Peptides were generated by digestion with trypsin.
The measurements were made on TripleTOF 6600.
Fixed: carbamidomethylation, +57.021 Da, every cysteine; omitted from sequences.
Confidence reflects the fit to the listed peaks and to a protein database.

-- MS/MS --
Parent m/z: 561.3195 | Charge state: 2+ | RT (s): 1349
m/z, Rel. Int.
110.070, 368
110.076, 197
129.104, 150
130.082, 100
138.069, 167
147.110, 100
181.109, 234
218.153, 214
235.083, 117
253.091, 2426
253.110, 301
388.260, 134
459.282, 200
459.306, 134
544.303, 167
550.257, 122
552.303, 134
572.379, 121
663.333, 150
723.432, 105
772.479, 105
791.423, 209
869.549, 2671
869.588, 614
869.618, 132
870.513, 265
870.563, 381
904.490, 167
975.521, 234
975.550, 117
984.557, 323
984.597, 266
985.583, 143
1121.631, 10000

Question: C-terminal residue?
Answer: That is lysine (K).

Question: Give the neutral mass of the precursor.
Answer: It comes to 1120.624 Da, via (m/z − 1.00728) × 2.

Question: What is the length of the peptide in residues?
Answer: 11 residues.

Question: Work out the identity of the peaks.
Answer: [(110.070, "imm H"), (129.104, "y1-H2O"), (130.082, "y1-NH3"), (147.110, "y1"), (218.153, "y2"), (235.083, "b2-H2O"), (253.091, "b2"), (388.260, "y4"), (459.282, "y5"), (550.257, "b5"), (552.303, "precursor-H2O++"), (572.379, "y6"), (663.333, "b6"), (772.479, "y8"), (791.423, "b8"), (869.549, "y9"), (904.490, "b9"), (975.521, "b10"), (984.557, "y10"), (1121.631, "precursor")]

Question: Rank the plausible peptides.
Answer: HDPSLIAGLAK
Est. probability: 99%